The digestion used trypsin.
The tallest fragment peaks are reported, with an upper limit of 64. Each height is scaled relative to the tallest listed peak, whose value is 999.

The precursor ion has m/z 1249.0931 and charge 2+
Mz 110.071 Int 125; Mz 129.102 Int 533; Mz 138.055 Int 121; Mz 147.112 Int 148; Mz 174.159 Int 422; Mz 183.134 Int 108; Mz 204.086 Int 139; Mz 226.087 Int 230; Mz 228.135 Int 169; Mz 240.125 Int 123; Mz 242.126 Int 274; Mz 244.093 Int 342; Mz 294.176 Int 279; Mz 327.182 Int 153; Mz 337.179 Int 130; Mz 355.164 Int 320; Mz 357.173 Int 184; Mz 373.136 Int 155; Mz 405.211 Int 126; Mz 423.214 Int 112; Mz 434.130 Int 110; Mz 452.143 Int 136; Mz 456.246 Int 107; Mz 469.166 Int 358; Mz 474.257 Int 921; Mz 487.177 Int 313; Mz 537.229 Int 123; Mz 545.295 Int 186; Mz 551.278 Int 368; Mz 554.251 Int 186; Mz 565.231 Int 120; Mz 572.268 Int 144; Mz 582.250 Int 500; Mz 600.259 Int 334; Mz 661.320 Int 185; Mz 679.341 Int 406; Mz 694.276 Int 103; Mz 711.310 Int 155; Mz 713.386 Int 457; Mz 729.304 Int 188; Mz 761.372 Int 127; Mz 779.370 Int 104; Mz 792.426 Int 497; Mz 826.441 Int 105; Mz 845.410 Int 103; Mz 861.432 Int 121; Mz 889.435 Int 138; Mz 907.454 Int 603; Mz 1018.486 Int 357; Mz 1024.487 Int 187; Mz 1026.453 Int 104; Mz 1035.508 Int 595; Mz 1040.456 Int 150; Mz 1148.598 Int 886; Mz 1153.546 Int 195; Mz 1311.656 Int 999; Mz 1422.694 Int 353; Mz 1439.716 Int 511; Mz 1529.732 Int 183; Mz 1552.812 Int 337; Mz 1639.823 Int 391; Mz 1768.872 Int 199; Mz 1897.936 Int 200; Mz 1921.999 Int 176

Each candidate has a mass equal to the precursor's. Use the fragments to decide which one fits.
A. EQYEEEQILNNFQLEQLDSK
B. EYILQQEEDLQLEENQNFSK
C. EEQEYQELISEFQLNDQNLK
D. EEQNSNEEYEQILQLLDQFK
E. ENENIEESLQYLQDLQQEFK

(E)
Count the b and y ions that match: 1 for A, 1 for B, 1 for C, 2 for D and 19 for E.

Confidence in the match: 0.99
Identified fragments: 129.102 y1-H2O | 147.112 y1 | 228.135 int. NI | 244.093 b2 | 294.176 y2 | 373.136 b3 | 405.211 y3-H2O | 469.166 b4-H2O | 487.177 b4 | 551.278 y4 | 572.268 a5 | 582.250 b5-H2O | 600.259 b5 | 661.320 y5-H2O | 679.341 y5 | 729.304 b6 | 792.426 y6 | 889.435 y7-H2O | 907.454 y7 | 1018.486 y8-NH3 | 1035.508 y8 | 1040.456 b9-H2O | 1148.598 y9 | 1311.656 y10 | 1422.694 y11-NH3 | 1439.716 y11 | 1552.812 y12 | 1639.823 y13 | 1768.872 y14 | 1897.936 y15